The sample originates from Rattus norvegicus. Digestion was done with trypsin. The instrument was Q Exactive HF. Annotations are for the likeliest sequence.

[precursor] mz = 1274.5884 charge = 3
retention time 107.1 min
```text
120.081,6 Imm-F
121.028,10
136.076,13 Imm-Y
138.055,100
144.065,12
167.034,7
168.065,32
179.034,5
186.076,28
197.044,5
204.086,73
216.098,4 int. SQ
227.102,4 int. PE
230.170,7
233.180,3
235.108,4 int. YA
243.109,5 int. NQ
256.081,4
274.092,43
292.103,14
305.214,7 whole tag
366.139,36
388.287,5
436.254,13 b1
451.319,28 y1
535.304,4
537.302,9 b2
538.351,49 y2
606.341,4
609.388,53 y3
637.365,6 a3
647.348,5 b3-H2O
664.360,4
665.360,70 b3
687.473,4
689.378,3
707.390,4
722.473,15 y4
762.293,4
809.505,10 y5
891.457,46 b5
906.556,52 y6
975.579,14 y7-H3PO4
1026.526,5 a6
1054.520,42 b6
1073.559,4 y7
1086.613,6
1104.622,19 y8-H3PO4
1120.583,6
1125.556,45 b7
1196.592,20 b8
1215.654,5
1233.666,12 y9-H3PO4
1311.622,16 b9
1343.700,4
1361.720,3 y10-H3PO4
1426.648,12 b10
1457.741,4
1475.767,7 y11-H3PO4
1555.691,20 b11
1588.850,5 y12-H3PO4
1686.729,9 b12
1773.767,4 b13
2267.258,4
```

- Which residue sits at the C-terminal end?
  Lysine [K].

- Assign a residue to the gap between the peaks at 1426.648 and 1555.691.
  The spacing comes out at 129.043. That corresponds to glutamate (E), residue mass 129.043.

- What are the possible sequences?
  [TMTpro]-MTQPEYAADDEMSQSFLNQEES[Phospho]PSLASK[TMTpro] [99%]